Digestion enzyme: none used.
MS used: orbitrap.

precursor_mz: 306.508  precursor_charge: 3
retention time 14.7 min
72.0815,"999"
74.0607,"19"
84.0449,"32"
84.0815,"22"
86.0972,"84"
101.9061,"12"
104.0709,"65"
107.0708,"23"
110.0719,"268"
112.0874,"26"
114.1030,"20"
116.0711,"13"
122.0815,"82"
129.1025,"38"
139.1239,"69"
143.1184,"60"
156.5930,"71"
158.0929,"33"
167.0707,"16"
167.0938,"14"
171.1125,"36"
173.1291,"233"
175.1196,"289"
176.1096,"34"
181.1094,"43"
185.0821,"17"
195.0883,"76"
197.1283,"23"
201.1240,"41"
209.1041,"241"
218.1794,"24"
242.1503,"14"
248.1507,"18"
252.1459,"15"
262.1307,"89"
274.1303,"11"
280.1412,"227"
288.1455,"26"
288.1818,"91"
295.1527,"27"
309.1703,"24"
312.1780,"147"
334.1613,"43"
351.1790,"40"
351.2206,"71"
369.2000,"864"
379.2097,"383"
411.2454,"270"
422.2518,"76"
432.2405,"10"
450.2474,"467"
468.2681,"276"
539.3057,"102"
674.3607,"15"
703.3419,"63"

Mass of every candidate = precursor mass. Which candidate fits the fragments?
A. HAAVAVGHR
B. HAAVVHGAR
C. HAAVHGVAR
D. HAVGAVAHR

Answer: A

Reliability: 99%
Annotation:
72.0815  imm. V
110.0719  imm. H
112.0874  imm. R-17
143.1184  internal AV-28
156.5930  y2^2
158.0929  y1-17
167.0938  internal GH-28
171.1125  internal AV
175.1196  y1
181.1094  a2
195.0883  internal GH
209.1041  b2
242.1503  internal AAV
252.1459  a3
262.1307  b3-18
280.1412  b3
295.1527  y2-17
312.1780  y2
369.2000  y3
379.2097  b4
422.2518  a5
432.2405  b5-18
450.2474  b5
468.2681  y4
539.3057  y5